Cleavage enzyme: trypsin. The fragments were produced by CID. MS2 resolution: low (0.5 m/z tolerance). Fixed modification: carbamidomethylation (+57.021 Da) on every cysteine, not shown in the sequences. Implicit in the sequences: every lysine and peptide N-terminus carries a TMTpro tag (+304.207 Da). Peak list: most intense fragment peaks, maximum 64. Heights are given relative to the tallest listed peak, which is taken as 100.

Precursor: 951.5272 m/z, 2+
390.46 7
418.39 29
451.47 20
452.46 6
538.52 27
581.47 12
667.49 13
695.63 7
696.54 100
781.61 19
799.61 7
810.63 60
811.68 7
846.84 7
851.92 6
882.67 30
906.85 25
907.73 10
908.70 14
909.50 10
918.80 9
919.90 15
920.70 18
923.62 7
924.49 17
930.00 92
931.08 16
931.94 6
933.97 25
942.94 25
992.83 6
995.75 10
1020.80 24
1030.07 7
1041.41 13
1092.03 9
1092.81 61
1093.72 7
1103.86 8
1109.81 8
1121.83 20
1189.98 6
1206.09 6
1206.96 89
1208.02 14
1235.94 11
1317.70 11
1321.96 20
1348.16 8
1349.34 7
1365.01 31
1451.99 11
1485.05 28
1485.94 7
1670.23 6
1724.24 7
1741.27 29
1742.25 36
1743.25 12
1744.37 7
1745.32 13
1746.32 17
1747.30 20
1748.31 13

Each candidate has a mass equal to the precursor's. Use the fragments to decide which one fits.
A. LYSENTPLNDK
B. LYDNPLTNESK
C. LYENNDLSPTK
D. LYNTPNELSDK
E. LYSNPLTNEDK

The answer is B.

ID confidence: near certain
Fragment matches:
a1: 390.46
b1: 418.39
y1: 451.47
y1 M+1: 452.46
y2: 538.52
b2: 581.47
y3: 667.49
b3: 696.54
y4: 781.61
b4: 810.63
b4 M+1: 811.68
y5: 882.67
p-H2O 2+: 942.94
a6: 992.83
y6: 995.75
b6: 1020.80
y7: 1092.81
y7 M+1: 1093.72
b7-H2O: 1103.86
b7: 1121.83
y8: 1206.96
y8 M+1: 1208.02
b8: 1235.94
y9: 1321.96
b9: 1365.01
b10: 1451.99
y10: 1485.05
y10 M+1: 1485.94